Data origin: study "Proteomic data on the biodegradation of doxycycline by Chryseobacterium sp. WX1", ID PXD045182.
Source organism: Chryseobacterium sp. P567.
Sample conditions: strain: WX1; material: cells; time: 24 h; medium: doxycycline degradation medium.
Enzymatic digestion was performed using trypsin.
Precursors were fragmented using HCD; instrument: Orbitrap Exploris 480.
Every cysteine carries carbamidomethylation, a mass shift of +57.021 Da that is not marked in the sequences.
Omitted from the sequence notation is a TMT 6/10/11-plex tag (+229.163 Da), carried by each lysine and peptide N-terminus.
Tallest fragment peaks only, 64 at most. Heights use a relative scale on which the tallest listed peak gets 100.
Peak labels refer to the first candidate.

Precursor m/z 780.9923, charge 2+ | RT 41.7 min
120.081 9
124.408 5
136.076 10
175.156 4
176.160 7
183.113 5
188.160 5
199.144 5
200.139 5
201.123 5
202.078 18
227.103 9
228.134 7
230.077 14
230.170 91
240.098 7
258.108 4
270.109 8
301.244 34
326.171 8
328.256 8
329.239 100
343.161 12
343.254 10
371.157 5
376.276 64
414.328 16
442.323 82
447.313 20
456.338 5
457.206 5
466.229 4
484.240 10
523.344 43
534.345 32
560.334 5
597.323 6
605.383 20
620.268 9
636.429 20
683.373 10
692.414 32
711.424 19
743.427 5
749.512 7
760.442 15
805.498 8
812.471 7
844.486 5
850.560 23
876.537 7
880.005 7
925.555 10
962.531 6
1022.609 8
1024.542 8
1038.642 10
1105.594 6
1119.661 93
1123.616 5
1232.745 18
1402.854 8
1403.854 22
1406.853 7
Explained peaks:
  120.081 imm(F)
  230.170 tag ion
  270.109 int. PGD
  301.244 a1
  329.239 b1
  371.157 int. PGDT
  376.276 y1
  414.328 a2
  442.323 b2
  484.240 int. PGDTL
  523.344 y2
  560.334 y8++
  597.323 int. PGDTLI
  636.429 y3
  711.424 b5
  749.512 y4
  812.471 b6
  850.560 y5
  925.555 b7
  1022.609 y7
  1038.642 b8
  1119.661 y8
  1232.745 y9
Proposed peptide: VIPGDTLIFK
Est. probability: 0.99
Theoretical neutral mass: 1559.9693 Da | Intensity explained: 64% | Backbone bonds with an ion: 8 of 9 | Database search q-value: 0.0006 | Stretches of unproven order: G4-D5